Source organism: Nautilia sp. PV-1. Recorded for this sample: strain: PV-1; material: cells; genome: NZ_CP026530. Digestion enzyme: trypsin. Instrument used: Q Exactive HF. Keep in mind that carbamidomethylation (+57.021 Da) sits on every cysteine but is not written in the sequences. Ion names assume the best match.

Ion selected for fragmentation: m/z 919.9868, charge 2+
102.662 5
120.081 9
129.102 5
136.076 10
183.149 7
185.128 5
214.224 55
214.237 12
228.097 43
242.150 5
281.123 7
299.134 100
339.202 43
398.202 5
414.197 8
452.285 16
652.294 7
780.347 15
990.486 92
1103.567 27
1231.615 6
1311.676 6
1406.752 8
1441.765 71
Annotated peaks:
y5+	652.294
y7+ +GA	780.347
y9+ +PI	990.486
y10+ +I	1103.567
y13+ +PIQ	1441.765
b2+ +[+42.0106]-AN	228.097
b3+ +A	299.134
b4+ +V	398.202
y1-H2O+	129.102
b3-H2O+	281.123
int IQ	242.150
int PIQ	339.202
int PIQI	452.285
imm(F)	120.081
Peptide: [+42.0106]-ANAVPIQIPIGAEDNFK
Assignment confidence: likely, 80%
Competing matches: anything else (long shot, 20%)
Observed mass: 1837.959 Da